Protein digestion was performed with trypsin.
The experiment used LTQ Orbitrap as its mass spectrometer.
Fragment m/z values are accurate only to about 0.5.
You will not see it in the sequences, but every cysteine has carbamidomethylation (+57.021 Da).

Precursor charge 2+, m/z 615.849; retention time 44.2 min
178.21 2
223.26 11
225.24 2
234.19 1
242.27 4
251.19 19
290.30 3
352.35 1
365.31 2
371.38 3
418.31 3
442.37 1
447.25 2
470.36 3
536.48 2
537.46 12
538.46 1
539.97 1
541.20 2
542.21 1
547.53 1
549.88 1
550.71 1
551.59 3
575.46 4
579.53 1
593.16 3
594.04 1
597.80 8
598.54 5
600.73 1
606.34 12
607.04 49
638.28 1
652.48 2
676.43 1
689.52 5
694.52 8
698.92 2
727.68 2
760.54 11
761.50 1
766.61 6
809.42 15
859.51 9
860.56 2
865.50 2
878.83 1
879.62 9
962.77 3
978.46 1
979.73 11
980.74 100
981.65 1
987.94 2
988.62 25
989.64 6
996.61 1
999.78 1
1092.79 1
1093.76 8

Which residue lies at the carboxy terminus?
That is arginine (R).

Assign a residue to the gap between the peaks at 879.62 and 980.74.
That is a gap of 101.12, so it matches threonine (T) (residue mass 101.05).

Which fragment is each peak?
537.46	y_5
766.61	y_7 +ND
879.62	y_8 +I
980.74	y_9 +T
1093.76	y_10 +I
251.19	b_2 +HI
290.30	b_5++ +TIN
694.52	b_6 +D
962.77	y_9-H2O
223.26	a_2
551.59	a_5
607.04	precursor-H2O++
538.46	y_5 M+1
981.65	y_9 M+1

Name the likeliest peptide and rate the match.
- HITINDLSVGR[Label:13C(6)] (0.99)

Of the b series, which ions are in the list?
b2, b5 and b6.